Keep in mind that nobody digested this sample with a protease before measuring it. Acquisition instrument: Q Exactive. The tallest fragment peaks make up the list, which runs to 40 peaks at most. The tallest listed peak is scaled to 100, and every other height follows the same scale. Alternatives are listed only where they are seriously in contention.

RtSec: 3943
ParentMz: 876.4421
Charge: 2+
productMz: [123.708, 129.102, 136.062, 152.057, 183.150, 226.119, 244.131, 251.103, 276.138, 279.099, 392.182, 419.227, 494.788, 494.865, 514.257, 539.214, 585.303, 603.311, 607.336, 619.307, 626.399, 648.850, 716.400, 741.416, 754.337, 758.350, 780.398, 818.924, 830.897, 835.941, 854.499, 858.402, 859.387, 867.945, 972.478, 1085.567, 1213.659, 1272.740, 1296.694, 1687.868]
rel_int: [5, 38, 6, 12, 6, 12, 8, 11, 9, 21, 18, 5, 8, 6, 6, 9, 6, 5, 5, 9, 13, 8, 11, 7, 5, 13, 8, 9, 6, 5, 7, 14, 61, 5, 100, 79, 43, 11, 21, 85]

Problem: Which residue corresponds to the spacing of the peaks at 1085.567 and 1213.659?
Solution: gap=128.092; residue=lysine (K); residue mass=128.095

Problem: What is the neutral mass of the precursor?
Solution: 1750.870 Da = 2 × (m/z − 1.00728).

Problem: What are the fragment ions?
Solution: 972.478: y8, 1085.567: y9, 859.387: y7, 1213.659: y10, 1296.694: y11-CH4SO, 279.099: b2, 392.182: b3, 758.350: y6, 251.103: a2, 716.400: b6-CH4SO, 818.924: y13++, 539.214: b4, 276.138: internal M(+15.99)K, 780.398: b6, 603.311: b5-CH4SO, 607.336: y10++

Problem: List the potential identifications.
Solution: DYLM(+15.99)KILTERGYSF
Probability correct: 0.99

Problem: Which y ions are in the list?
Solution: y6, y7, y8, y9, y10 and y13.

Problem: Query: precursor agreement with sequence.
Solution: Theoretical m/z = 876.4373, thus error = +5.5 ppm.

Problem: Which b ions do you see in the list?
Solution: b2, b3, b4 and b6.